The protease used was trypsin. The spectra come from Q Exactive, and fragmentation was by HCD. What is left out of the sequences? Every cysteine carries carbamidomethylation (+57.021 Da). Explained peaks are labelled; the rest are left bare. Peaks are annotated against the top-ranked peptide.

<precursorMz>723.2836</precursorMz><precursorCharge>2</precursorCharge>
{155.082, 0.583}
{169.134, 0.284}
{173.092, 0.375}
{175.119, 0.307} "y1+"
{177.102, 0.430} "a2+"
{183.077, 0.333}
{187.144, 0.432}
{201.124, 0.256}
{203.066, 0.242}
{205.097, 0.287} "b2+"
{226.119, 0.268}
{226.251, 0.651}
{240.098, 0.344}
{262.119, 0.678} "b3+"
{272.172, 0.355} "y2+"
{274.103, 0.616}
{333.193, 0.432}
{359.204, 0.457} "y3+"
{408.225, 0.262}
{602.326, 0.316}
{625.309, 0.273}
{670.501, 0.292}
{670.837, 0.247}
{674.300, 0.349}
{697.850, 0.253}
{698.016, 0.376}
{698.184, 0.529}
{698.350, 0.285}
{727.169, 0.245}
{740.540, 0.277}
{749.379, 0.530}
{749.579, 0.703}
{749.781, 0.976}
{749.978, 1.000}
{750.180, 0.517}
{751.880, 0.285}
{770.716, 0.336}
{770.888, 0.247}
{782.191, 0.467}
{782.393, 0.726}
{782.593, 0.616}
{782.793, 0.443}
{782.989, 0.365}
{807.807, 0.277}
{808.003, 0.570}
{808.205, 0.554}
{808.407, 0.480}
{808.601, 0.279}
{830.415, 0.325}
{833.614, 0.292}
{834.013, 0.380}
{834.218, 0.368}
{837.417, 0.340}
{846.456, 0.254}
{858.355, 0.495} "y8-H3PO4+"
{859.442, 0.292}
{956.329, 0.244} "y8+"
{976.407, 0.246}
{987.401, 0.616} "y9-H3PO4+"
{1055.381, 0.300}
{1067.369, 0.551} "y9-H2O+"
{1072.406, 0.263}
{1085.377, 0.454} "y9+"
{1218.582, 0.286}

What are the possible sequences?
* GFGVEDS(ph)DAESPR: 0.98

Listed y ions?
y1, y2, y3, y8 and y9.

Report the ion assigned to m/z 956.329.
The signal at m/z 956.329 corresponds to y8+, namely the last 8 residues (DSDAESPR), charge 1+.